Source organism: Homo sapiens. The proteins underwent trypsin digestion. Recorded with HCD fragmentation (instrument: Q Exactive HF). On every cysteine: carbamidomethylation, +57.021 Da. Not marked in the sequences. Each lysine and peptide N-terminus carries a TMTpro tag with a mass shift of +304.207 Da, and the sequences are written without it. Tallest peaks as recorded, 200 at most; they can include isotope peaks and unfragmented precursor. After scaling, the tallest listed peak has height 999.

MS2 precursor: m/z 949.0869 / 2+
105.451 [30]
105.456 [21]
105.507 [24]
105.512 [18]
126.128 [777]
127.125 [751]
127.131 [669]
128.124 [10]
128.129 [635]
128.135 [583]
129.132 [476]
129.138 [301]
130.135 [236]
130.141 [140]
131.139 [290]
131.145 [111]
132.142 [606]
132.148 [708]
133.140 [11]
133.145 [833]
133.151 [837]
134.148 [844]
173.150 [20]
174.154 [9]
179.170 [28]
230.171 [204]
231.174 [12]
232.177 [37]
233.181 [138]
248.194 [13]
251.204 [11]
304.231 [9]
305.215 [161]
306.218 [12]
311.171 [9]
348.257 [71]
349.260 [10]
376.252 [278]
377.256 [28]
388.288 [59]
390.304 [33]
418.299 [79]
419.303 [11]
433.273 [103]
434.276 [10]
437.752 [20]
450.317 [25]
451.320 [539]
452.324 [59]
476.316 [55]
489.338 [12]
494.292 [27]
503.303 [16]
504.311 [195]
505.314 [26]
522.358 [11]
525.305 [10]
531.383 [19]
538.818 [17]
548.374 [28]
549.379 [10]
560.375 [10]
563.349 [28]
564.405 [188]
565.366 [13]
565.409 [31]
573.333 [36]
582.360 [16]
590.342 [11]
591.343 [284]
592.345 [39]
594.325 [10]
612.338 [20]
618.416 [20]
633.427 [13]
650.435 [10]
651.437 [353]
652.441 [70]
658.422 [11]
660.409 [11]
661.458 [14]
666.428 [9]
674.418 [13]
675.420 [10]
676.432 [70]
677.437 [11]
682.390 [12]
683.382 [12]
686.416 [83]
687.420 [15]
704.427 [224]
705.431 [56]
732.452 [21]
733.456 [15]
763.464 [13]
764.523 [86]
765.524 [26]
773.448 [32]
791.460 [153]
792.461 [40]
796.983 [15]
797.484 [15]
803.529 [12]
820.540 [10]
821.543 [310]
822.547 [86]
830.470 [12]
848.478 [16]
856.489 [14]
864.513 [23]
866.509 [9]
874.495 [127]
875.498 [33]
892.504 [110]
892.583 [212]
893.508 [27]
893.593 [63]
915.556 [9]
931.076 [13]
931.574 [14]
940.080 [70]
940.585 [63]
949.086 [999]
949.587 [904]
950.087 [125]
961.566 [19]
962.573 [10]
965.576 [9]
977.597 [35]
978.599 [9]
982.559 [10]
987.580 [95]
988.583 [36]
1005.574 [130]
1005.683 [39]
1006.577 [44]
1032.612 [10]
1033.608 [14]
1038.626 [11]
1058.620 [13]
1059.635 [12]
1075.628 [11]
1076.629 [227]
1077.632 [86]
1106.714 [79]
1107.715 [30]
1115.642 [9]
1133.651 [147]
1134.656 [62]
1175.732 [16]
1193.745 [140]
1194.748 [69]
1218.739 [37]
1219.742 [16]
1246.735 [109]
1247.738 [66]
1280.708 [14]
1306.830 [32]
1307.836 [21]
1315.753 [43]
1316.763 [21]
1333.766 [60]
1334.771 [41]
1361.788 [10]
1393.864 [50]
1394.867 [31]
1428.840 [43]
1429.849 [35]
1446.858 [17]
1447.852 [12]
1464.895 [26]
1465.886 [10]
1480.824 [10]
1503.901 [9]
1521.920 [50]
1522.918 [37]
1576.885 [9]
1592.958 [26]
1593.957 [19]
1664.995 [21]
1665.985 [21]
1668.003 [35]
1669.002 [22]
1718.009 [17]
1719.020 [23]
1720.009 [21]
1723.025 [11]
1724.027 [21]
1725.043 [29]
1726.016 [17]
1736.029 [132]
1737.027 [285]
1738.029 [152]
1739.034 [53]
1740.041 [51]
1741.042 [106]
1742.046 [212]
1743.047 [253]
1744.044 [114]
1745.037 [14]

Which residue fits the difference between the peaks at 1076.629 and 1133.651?
The interval measures 57.022 and matches glycine (G), residue mass 57.021.

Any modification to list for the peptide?
Modifications to report: none.

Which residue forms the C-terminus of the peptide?
Lysine, symbol K.

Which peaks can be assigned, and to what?
126.128 = tag reporter, 127.125 = tag reporter, 127.131 = tag reporter, 128.124 = tag reporter, 128.129 = tag reporter, 128.135 = tag reporter, 129.132 = tag reporter, 129.138 = tag reporter, 130.135 = tag reporter, 130.141 = tag reporter, 131.139 = tag reporter, 131.145 = tag reporter, 132.142 = tag reporter, 132.148 = tag reporter, 133.140 = tag reporter, 133.145 = tag reporter, 133.151 = tag reporter, 134.148 = tag reporter, 305.215 = intact tag, 306.218 = intact tag isotope, 348.257 = a1, 349.260 = a1 isotope, 376.252 = b1, 377.256 = b1 isotope, 433.273 = b2, 434.276 = b2 isotope, 451.320 = y1, 452.324 = y1 isotope, 476.316 = a3, 504.311 = b3, 505.314 = b3 isotope, 563.349 = a4, 564.405 = y2, 565.409 = y2 isotope, 573.333 = b4-H2O, 591.343 = b4, 592.345 = b4 isotope, 633.427 = y3-H2O, 651.437 = y3, 652.441 = y3 isotope, 676.432 = a5, 677.437 = a5 isotope, 686.416 = b5-H2O, 687.420 = b5-H2O isotope, 704.427 = b5, 705.431 = b5 isotope, 763.464 = a6, 764.523 = y4, 765.524 = y4 isotope, 773.448 = b6-H2O, 791.460 = b6, 792.461 = b6 isotope, 803.529 = y5-H2O, 821.543 = y5, 822.547 = y5 isotope, 864.513 = a7, 874.495 = b7-H2O, 875.498 = b7-H2O isotope, 892.504 = b7, 892.583 = y6, 893.508 = b7 isotope, 893.593 = y6 isotope, 940.080 = precursor-H2O++, 940.585 = precursor-H2O++ isotope, 949.086 = precursor++, 949.587 = precursor++ isotope, 950.087 = precursor++ 2nd isotope, 987.580 = b8-H2O, 988.583 = b8-H2O isotope, 1058.620 = b9-H2O, 1076.629 = b9, 1077.632 = b9 isotope, 1106.714 = y8, 1107.715 = y8 isotope, 1115.642 = b10-H2O, 1133.651 = b10, 1134.656 = b10 isotope, 1175.732 = y9-H2O, 1193.745 = y9, 1194.748 = y9 isotope, 1218.739 = a11, 1219.742 = a11 isotope, 1246.735 = b11, 1247.738 = b11 isotope, 1306.830 = y10, 1307.836 = y10 isotope, 1315.753 = b12-H2O, 1316.763 = b12-H2O isotope, 1333.766 = b12, 1334.771 = b12 isotope, 1393.864 = y11, 1394.867 = y11 isotope, 1428.840 = b13-H2O, 1429.849 = b13-H2O isotope, 1446.858 = b13, 1447.852 = b13 isotope, 1464.895 = y12, 1465.886 = y12 isotope, 1503.901 = y13-H2O, 1521.920 = y13, 1522.918 = y13 isotope

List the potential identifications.
- AGASISTLAGLSLK (0.99)
Likely also present: IAANLQWICAK, 2+, precursor 948.56. Ions: 489.338 = b2, 522.358 = y2, 560.375 = b3, 674.418 = b4, 682.390 = y3, 915.556 = b6